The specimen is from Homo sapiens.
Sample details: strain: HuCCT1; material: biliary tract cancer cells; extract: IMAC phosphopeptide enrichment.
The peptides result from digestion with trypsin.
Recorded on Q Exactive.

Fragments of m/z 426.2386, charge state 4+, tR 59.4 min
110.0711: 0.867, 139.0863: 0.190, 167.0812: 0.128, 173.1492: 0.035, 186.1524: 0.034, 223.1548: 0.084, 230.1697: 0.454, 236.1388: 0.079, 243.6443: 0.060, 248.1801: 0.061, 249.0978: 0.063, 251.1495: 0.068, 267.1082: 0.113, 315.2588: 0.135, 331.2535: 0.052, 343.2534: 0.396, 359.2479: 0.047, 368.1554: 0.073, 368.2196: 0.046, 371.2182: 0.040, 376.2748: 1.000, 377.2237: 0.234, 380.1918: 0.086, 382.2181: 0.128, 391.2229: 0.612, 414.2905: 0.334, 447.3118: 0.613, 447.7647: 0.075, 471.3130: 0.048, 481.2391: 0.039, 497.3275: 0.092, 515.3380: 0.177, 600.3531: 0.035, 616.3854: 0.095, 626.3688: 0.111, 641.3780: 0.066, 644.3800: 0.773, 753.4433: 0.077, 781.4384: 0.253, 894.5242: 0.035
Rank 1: [TMT6plex]-IATEHIPS[Phospho]PAK[TMT6plex]
Reliability: 99%
Precursor error: -0.9 ppm
Bond coverage: 8 of 10
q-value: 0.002
Protein: Hydroxymethylglutaryl-CoA synthase, cytoplasmic (HMGCS1, Q01581)
Protein's organism: Homo sapiens
Neutral mass: 1700.925 Da
Cleavage: one end was not made by the enzyme
Fragment annotation:
- y(1), 376.2748
- y(2), 447.3118
- b(1), 343.2534
- b(2), 414.2905
- b(3), 515.3380
- b(4), 644.3800
- b(5), 781.4384
- b(5)++, 391.2229
- b(6), 894.5242
- b(6)++, 447.7647
- y(1)-NH3, 359.2479
- b(3)-H2O, 497.3275
- b(4)-H2O, 626.3688
- b(5)-H2O++, 382.2181
- a(1), 315.2588
- a(4), 616.3854
- a(5), 753.4433
- internal-HI-CO, 223.1548
- internal-EH-H2O, 249.0978
- internal-HI, 251.1495
- internal-EH, 267.1082
- internal-TEH, 368.1554
- internal-EHI, 380.1918
- internal-TEHI, 481.2391
- immonium H, 110.0711
- intact tag, 230.1697